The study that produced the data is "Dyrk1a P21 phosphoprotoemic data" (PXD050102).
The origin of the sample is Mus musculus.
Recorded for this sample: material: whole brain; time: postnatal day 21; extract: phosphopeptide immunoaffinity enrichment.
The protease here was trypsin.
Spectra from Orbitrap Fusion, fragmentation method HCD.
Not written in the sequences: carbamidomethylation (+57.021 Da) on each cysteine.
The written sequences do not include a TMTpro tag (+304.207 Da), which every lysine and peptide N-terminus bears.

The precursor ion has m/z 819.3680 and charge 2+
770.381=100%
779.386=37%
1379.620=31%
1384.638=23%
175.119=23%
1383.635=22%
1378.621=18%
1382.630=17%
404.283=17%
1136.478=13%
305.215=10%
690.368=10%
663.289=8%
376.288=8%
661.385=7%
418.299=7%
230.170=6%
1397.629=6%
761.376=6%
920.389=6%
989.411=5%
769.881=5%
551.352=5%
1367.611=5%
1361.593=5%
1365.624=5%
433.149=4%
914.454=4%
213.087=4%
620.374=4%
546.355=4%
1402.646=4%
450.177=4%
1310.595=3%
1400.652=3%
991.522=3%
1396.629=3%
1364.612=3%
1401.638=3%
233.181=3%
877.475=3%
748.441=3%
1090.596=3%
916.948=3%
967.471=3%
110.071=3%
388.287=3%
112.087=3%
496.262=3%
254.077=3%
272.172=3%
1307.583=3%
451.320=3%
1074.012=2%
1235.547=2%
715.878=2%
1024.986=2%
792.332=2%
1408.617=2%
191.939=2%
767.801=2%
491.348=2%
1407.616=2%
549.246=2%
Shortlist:
1. VFS(ph)QENVCDR [0.99]
Modifications: phosphorylation on S3
Calculated mass: 1636.7241 Da
Matched intensity: 43%
Bonds covered: 8 of 9
Species: Mus musculus
Order not fixed by the main ion series: C8-D9
Peaks accounted for:
| m/z | ion |
|---|---|
| 175.119 | y1 |
| 450.177 | y3 |
| 549.246 | y4 |
| 663.289 | y5 |
| 792.332 | y6 |
| 920.389 | y7 |
| 404.283 | b1 |
| 551.352 | b2 |
| 433.149 | y3-NH3 |
| 989.411 | y8-H3PO4 |
| 1136.478 | y9-H3PO4 |
| 620.374 | b3-H3PO4 |
| 877.475 | b5-H3PO4 |
| 991.522 | b6-H3PO4 |
| 1090.596 | b7-H3PO4 |
| 376.288 | a1 |
| 770.381 | precursor-H3PO4^2+ |
| 112.087 | immonium R-NH3 |
| 305.215 | cleaved tag |